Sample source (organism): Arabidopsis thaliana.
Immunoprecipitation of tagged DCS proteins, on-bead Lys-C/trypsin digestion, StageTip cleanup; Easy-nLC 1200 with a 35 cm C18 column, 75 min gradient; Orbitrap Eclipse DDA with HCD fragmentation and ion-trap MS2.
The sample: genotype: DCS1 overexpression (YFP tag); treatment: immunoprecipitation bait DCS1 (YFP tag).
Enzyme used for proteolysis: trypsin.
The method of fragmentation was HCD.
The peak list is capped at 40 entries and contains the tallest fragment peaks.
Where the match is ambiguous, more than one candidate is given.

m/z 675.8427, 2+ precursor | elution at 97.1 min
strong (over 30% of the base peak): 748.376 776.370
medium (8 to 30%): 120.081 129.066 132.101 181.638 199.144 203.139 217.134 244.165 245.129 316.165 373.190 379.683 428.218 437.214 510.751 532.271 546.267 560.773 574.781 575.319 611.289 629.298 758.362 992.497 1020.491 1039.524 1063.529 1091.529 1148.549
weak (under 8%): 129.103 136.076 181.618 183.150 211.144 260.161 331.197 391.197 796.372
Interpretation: RVGDGGSFPFAGAL
Confidence in the match: 0.99
Precursor error: -1.4 ppm | Share of listed intensity explained: 79% | Neutral mass: 1349.671 Da | Cleavage: one end was not made by the enzyme
Interpreted peaks: 120.081 [immonium F] | 129.066 [int(AG)] | 132.101 [y1] | 203.139 [y2] | 217.134 [int(FP-CO)] | 245.129 [int(FP)] | 260.161 [y3] | 316.165 [int(PFA)] | 331.197 [y4] | 373.190 [int(PFAG)] | 379.683 [b8-H2O++] | 437.214 [b9++] | 510.751 [b10++] | 546.267 [b11++] | 574.781 [b12++] | 575.319 [y6] | 611.289 [b7-H2O] | 629.298 [b7] | 748.376 [a8] | 758.362 [b8-H2O] | 776.370 [b8] | 992.497 [a10] | 1020.491 [b10] | 1063.529 [a11] | 1091.529 [b11] | 1148.549 [b12]